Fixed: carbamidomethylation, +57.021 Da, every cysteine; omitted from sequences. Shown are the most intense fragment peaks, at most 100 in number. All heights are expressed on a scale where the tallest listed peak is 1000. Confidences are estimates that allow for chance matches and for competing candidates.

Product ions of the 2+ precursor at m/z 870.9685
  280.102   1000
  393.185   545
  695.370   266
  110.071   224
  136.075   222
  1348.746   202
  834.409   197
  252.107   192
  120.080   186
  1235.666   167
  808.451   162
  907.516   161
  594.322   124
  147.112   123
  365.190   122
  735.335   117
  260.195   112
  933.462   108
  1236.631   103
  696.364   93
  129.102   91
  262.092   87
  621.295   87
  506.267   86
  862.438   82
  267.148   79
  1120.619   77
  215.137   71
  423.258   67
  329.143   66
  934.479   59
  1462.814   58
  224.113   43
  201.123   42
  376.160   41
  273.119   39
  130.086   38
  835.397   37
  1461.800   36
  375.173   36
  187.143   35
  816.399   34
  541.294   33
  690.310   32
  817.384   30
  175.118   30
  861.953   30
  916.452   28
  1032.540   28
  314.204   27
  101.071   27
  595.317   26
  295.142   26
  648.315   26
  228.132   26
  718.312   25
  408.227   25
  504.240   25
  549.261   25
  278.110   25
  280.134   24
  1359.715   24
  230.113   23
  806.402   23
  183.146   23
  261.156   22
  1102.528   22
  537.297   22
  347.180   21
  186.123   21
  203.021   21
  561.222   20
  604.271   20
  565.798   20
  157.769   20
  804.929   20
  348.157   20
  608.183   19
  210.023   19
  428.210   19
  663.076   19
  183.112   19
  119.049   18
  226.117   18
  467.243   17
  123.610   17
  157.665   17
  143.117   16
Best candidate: [Formyl]-NHLLDNVVITGNYLK (confidence 90%)
Chemical formula: C78H125N21O24
Mass error: +1.0 ppm
Share of listed intensity explained: 79%
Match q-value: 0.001
Precursor neutral mass: 1739.922 Da
Fragment ions:
110.071,H immonium
129.102,y1-H2O
130.086,y1-NH3
136.075,Y immonium
147.112,y1
187.143,internal IT-CO
215.137,internal IT
252.107,a2
260.195,y2
262.092,b2-H2O
273.119,internal TGN
278.110,internal NY
280.102,b2
314.204,internal VIT
329.143,internal DNV
365.190,a3
375.173,b3-H2O
376.160,b3-NH3
393.185,b3
423.258,y3
428.210,internal DNVV
467.243,b8^2+
506.267,b4
537.297,y4
565.798,b10-NH3^2+
594.322,y5
604.271,b5-NH3
621.295,b5
695.370,y6
718.312,b6-NH3
735.335,b6
808.451,y7
816.399,b7-H2O
817.384,b7-NH3
834.409,b7
861.953,precursor-H2O^2+
862.438,precursor-NH3^2+
907.516,y8
916.452,b8-NH3
933.462,b8
1120.619,y10
1235.666,y11
1348.746,y12
1461.800,y13
1462.814,y13 isotope

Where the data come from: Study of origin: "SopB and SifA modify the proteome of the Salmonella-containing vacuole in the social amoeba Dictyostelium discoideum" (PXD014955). Species in the dataset: Dictyostelium discoideum and Salmonella enterica subsp. enterica serovar Typhimurium str. 14028S. The study asks how the Salmonella Typhimurium effectors SopB and SifA remodel the Salmonella-containing vacuole in the amoeba Dictyostelium discoideum. Fractions enriched in the vacuoles were isolated from amoebae infected with wild-type, sopB or sifA bacteria and analysed by gel-fractionated shotgun proteomics. Sample details: fraction: gel slice 5. The enzyme used for digestion was trypsin. Mass spectrometer Q Exactive, fragmentation HCD.